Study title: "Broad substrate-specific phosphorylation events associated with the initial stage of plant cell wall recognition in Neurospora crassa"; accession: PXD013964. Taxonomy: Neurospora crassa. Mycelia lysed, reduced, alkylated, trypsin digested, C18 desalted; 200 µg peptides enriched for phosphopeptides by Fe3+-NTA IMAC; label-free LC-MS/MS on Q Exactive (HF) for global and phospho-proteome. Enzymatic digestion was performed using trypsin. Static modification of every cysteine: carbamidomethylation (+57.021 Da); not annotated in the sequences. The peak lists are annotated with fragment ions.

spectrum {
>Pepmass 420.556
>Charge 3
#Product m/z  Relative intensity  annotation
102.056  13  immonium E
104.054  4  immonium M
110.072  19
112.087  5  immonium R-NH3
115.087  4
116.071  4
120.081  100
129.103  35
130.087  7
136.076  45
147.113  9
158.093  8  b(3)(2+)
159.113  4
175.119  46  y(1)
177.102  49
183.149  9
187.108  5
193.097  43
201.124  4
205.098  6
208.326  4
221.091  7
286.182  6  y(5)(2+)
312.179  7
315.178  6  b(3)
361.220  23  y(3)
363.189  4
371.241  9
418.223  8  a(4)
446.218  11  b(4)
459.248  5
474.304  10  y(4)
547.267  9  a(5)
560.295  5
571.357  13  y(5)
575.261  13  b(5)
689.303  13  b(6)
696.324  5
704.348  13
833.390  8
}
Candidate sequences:
1. RGTMENPISVR | 99%
Mods: none | Formula: C51H90N18O17S | Share of listed intensity explained: 31% | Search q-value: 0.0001 | Source protein: Cytochrome c oxidase subunit 4, mitochondrial (cox-4, P06809) | Organism: Neurospora crassa | Neutral mass: 1258.646 Da | Order not fixed by the main ion series: R1-T3, S9-V10